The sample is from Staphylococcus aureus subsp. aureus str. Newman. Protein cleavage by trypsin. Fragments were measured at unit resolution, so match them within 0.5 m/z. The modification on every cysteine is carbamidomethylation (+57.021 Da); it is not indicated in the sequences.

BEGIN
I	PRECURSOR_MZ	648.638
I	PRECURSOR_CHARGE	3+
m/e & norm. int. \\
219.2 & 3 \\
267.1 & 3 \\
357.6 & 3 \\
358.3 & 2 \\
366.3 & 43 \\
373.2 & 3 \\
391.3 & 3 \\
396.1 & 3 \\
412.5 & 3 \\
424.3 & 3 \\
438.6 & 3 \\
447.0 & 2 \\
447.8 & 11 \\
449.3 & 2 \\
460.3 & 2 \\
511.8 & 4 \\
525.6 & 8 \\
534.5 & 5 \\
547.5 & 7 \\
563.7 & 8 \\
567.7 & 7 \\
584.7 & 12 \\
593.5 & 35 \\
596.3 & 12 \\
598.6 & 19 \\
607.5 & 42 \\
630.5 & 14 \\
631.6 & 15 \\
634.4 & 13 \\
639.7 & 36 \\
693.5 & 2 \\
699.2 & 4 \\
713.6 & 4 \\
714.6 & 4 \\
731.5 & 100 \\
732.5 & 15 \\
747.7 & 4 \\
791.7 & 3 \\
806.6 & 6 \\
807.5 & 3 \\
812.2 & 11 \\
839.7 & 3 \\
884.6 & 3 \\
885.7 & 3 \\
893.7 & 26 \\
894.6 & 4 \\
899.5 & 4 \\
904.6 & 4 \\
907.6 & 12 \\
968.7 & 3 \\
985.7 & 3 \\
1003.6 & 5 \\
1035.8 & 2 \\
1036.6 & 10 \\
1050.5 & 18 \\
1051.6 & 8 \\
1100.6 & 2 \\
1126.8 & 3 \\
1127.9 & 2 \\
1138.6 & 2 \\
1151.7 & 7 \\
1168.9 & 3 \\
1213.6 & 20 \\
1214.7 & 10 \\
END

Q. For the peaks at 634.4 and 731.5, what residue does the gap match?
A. The distance between the peaks is 97.1, which fits the residue mass of proline (P), 97.1.

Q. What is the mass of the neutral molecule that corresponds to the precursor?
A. 1942.892 Da, from (m/z − 1.00728) × 3.

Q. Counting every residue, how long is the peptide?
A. It has 17 residues.

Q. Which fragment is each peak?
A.
mz,ion
731.5,y7
366.3,y7++
607.5,b10++
893.7,y15++
1213.6,b10
598.6,b10-H2O++
1050.5,b9
732.5,y7 isotope
634.4,y6
596.3,y15+++
812.2,y14++
447.8,y8++
1214.7,b10 isotope
1051.6,b9 isotope
525.6,b9++
806.6,b7
899.5,b16++
807.5,b7 isotope
693.5,b6
460.3,y4
1138.6,y10

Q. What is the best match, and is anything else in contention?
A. ASYENKIDEYPSSQGQK
Probability correct: 0.99
Lower-ranked matches: none